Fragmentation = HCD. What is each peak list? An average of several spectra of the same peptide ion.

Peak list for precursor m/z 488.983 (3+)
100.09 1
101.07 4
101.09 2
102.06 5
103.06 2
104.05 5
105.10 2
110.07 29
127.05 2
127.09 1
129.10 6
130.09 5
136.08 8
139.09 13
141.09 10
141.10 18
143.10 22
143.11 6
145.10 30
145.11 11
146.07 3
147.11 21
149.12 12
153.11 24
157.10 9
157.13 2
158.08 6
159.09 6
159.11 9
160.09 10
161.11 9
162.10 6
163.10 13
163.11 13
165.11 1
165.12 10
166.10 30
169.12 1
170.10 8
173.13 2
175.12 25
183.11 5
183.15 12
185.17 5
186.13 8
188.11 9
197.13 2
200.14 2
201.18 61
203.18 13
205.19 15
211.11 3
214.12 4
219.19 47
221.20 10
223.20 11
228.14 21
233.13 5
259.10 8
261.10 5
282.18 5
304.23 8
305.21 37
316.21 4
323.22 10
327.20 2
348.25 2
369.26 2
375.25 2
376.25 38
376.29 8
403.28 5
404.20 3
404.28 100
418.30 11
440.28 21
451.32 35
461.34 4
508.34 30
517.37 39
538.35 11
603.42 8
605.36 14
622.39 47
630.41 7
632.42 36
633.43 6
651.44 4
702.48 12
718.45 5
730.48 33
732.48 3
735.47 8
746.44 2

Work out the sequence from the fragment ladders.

The neutral mass of the precursor (m/z 488.983, 3+) is 1463.927 Da.

y ions read from the C-terminal end; the starting point is water plus a proton (19.018):
y1 451.32: +432.30 = K(+304.21)
y2 508.34: +57.02 = G
y3 622.39: +114.05 = N
y4 735.47: +113.08 = L/I
Delta mass, final y ion to intact peptide (MH+): 729.46 = unidentified residues

b ladder as read from the N-terminus, with a proton (1.007) as the base:
b1 404.28: +403.27 = V with the terminal +304.21
b2 517.37: +113.09 = L/I
b4 730.48: +213.11 = possibly G + R, or N + V (order not shown)

Putting the steps together: [iTRAQ8plex]-VL{213.11}LNGK[iTRAQ8plex]. This is not a full sequence. L is written for L/I.

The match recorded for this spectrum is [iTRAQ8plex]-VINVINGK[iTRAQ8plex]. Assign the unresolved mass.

- NV: calculated 213.111, observed 213.11
The whole peptide comes to 1463.929 Da, against 1463.927 measured.

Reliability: 0.99
Ion assignments: 451.32 = y1+ +K[iTRAQ8plex], 508.34 = y2+ +G, 622.39 = y3+ +N, 735.47 = y4+ +I, 404.28 = b1+ +[iTRAQ8plex]-V, 517.37 = b2+ +I, 730.48 = b4+ +NV, 605.36 = y3-NH3+, 718.45 = y4-NH3+, 376.29 = a1+, 603.42 = a3+, 702.48 = a4+, 327.20 = internal-INV, 440.28 = internal-INVI, 305.21 = cleaved tag